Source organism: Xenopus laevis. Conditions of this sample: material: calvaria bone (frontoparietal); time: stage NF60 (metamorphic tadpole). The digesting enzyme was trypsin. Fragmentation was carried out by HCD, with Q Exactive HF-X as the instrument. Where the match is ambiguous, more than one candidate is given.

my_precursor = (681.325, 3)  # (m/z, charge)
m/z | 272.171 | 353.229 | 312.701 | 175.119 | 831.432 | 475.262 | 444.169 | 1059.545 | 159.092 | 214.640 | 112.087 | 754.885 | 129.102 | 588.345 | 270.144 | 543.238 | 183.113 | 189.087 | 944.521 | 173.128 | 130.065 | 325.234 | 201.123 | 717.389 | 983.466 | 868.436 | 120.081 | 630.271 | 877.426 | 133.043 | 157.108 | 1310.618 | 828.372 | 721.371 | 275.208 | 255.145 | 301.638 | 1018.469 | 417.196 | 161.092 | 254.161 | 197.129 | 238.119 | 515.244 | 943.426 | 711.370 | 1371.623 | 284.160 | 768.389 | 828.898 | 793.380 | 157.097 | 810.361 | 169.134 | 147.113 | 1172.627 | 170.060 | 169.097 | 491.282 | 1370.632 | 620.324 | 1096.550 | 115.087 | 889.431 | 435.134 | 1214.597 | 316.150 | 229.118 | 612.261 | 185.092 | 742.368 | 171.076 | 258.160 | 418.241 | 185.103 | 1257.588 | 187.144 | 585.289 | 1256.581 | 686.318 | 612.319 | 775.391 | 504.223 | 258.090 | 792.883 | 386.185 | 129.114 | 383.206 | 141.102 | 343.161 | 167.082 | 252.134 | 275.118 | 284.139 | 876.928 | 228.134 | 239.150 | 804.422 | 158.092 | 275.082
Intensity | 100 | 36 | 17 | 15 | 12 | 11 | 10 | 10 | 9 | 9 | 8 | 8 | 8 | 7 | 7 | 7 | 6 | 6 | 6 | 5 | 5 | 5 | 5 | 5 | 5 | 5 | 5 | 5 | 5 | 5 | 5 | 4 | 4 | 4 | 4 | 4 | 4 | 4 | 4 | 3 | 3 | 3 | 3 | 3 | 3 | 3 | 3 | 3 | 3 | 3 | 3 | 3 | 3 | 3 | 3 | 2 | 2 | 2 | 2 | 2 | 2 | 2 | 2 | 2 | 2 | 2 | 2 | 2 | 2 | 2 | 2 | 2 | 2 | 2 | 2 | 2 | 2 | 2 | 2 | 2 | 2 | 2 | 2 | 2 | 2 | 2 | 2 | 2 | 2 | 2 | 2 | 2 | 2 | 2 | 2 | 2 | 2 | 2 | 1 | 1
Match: C(+57.02)PWVSPTPVENC(+47.98)PVRPR - 90%
PTMs: carbamidomethylation on C1 and trioxidation on C12
Chemical formula: C87H136N26O27S2
Measured neutral mass: 2040.953 Da
Residues the ladder does not order: C1-P2, P6-T7, P8-V9, P13-V14
Peak annotations: 112.087 imm R-NH3, 129.114 imm R, 133.043 a1, 157.108 y1-H2O, 158.092 y1-NH3, 159.092 imm W, 175.119 y1, 214.640 y3++, 254.161 y2-H2O, 255.145 y2-NH3, 258.090 b2, 272.171 y2, 284.160 internal-VSP, 312.701 y5++, 343.161 internal-VEN, 353.229 internal-PVR, 383.206 internal-PWV, 444.169 b3, 504.223 internal-C(+47.98)PVR, 515.244 a4, 543.238 b4, 612.261 b5-H2O, 630.271 b5, 775.391 y6, 810.361 b7-H2O, 828.372 b7, 889.431 y7, 1018.469 y8, 1214.597 y10